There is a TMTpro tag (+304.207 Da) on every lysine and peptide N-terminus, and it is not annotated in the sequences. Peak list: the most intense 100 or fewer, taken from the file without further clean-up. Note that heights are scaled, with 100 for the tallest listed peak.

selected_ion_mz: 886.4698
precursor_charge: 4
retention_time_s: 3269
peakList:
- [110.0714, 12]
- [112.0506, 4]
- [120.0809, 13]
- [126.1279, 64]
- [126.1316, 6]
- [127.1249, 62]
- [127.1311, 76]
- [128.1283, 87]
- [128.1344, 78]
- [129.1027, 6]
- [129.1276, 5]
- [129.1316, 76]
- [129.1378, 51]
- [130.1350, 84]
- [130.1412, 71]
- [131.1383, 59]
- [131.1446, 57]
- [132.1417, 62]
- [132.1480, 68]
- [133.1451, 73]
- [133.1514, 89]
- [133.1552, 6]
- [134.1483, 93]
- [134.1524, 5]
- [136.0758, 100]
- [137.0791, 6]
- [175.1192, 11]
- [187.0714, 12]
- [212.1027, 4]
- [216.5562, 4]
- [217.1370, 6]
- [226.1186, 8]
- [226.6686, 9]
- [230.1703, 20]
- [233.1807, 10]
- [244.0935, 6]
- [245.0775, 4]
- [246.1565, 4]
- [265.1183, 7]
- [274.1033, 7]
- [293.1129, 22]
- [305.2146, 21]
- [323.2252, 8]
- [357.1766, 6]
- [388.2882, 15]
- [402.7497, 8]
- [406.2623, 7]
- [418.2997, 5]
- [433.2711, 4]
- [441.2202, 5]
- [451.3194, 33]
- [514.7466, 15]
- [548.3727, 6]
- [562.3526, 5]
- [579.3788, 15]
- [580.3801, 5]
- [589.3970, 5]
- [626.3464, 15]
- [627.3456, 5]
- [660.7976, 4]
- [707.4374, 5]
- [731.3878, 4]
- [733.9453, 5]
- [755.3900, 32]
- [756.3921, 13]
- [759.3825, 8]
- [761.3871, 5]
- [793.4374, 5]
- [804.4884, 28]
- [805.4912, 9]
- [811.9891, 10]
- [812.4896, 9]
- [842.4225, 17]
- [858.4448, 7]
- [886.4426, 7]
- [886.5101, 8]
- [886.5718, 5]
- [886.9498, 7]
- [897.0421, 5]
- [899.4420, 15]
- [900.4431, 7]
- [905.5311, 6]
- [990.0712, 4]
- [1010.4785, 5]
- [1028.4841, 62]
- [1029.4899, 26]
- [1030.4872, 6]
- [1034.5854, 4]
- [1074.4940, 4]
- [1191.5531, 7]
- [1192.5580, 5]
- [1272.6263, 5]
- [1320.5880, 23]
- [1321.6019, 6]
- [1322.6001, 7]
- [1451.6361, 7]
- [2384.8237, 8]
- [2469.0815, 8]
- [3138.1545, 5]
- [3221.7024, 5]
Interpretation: TGYESGEYEMLGEGLGVKETPQQK
Confidence: near certain
Molecular formula: C137[13C]21H251N31[15N]6O51S; Monoisotopic mass: 3541.8432 Da; Precursor mass error: +1.9 ppm; Intensity explained: 87%; Backbone bonds with an ion: 19 of 23; From protein: Dynactin subunit 2 (DCTN2, Q13561); Neutral mass: 3541.850 Da
Fragment annotation: 451.3194: y1, 579.3788: y2, 707.4374: y3, 804.4884: y4, 402.7497: y4^2, 905.5311: y5, 1034.5854: y6, 733.9453: y7^2, 811.9891: y9^2, 897.0421: y11^2, 990.0712: y13^2, 406.2623: b1, 626.3464: b3, 755.3900: b4, 842.4225: b5, 899.4420: b6, 1028.4841: b7, 1191.5531: b8, 1320.5880: b9, 1451.6361: b10, 562.3526: y2-17, 1010.4785: b7-18, 187.0714: GE internal, 226.1186: PQ internal, 244.0935: GEG internal, 265.1183: YE-28 internal, 274.1033: ESG internal, 293.1129: YE internal, 357.1766: LGEG internal, 589.3970: GVK internal, 136.0758: Y immonium, 305.2146: tag ion, 126.1279: reporter ion, 126.1316: reporter ion, 127.1249: reporter ion, 127.1311: reporter ion, 128.1283: reporter ion, 128.1344: reporter ion, 129.1276: reporter ion, 129.1316: reporter ion, 129.1378: reporter ion, 130.1350: reporter ion, 130.1412: reporter ion, 131.1383: reporter ion, 131.1446: reporter ion, 132.1417: reporter ion, 132.1480: reporter ion, 133.1451: reporter ion, 133.1514: reporter ion, 133.1552: reporter ion, 134.1483: reporter ion, 134.1524: reporter ion, 137.0791: Y immonium isotope, 580.3801: y2 isotope, 627.3456: b3 isotope, 756.3921: b4 isotope, 805.4912: y4 isotope, 812.4896: y9^2 isotope, 900.4431: b6 isotope, 1029.4899: b7 isotope, 1030.4872: b7 2nd isotope, 1192.5580: b8 isotope, 1321.6019: b9 isotope, 1322.6001: b9 2nd isotope

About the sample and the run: Organism: Homo sapiens. Experimental condition: strain: LNCaP; material: nuclear lysate. Protease for the digest: trypsin. The instrument in this experiment was Orbitrap Exploris 480; ions were fragmented by HCD.